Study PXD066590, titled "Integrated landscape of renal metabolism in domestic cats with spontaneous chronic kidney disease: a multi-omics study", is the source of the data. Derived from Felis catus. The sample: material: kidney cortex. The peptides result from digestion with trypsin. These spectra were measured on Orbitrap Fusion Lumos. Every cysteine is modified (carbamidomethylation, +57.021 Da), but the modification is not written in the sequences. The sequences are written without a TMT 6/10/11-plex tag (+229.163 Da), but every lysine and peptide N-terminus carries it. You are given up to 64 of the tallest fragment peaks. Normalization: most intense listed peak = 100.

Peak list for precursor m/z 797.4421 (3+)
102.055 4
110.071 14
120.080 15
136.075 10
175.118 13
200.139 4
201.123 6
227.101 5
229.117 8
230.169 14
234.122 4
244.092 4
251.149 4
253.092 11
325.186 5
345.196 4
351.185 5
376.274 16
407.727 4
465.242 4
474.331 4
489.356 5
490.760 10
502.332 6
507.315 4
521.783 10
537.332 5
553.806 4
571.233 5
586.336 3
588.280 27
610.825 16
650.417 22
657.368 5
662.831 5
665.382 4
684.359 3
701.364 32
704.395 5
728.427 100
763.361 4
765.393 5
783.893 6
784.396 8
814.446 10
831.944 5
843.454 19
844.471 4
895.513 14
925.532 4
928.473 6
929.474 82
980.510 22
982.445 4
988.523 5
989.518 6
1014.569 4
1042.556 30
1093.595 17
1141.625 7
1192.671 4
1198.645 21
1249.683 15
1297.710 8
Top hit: DQDILDLVGVLHDPETLLR (secure, 99%)
Molecular formula: C103[13C]4H177N26[15N]O34
Theoretical neutral mass: 2389.3056 Da
Explained intensity: 69%
Backbone bonds with an ion: 14 of 18
From protein: Porphobilinogen deaminase (HMBS, D3W810)
Position in protein: 228-246
Species: Felis catus
Order not shown by the fragments: Q2-D3, P14-E15, T16-L18
Peaks accounted for: 102.055 immonium E | 110.071 immonium H | 175.118 y1 | 201.123 internal-DI-CO | 227.101 internal-PE | 229.117 internal-DI | 230.169 tag ion | 244.092 internal-QD | 251.149 internal-LH | 253.092 internal-HD | 345.196 b1 | 465.242 internal-VLHD | 490.760 y8++ | 502.332 y4 | 588.280 b3 | 701.364 b4 | 728.427 y6 | 814.446 b5 | 831.944 b13++ | 843.454 y7 | 929.474 b6 | 980.510 y8 | 1042.556 b7 | 1093.595 y9 | 1141.625 b8 | 1192.671 y10 | 1198.645 b9 | 1249.683 y11 | 1297.710 b10